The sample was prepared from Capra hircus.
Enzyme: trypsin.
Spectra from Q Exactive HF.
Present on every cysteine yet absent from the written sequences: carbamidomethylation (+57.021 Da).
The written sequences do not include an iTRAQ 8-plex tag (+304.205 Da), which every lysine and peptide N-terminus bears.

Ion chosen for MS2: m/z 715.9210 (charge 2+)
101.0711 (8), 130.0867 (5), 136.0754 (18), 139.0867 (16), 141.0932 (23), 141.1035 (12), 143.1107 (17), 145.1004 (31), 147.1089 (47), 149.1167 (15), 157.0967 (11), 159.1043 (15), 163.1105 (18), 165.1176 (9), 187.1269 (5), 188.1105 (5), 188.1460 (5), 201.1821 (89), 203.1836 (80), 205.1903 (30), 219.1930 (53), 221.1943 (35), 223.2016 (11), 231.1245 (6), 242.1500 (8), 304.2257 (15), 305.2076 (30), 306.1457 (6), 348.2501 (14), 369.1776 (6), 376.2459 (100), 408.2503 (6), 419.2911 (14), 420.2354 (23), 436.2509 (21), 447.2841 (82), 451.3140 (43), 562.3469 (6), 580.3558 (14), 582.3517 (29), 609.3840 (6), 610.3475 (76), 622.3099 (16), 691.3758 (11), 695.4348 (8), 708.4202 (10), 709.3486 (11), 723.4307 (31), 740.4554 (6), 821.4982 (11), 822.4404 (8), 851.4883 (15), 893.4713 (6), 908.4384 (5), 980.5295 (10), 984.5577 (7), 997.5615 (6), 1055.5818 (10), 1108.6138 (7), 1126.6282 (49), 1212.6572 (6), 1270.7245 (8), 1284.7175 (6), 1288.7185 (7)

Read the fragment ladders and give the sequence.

The precursor ion (m/z 715.9210, charge 2+) has a neutral mass of 1429.827 Da.

With water plus a proton (19.018) as the starting point, the y ladder from the C-terminus reads:
y1 451.3140: +432.2962 = K(+304.21)
y2 580.3558: +129.0418 = E
y3 708.4202: +128.0644 = Q
y4 821.4982: +113.0780 = L/I
y5 984.5577: +163.0595 = Y
Spacing between the final y ion and MH+: 446.28 = possibly A + A, after taking off the terminal +304.21

b ions, from the N-terminus, starting at a proton (1.007):
b1 376.2459: +375.2386 = A with the terminal +304.21
b2 447.2841: +71.0382 = A
b3 610.3475: +163.0634 = Y
b4 723.4307: +113.0832 = L/I
b5 851.4883: +128.0576 = Q
b6 980.5295: +129.0412 = E
Step from the last b ion to MH+ less water: 432.29 = K(+304.21)

Calculated mass 1429.839 Da; matched peptide AAYLQEK. The ladders do not distinguish L from I.

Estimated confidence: 0.99
Interpreted peaks:
- 101.0711: imm. Q
- 136.0754: imm. Y
- 348.2501: a1
- 376.2459: b1
- 419.2911: a2
- 447.2841: b2
- 451.3140: y1
- 562.3469: y2-H2O
- 580.3558: y2
- 582.3517: a3
- 610.3475: b3
- 695.4348: a4
- 708.4202: y3
- 723.4307: b4
- 821.4982: y4
- 851.4883: b5
- 980.5295: b6
- 984.5577: y5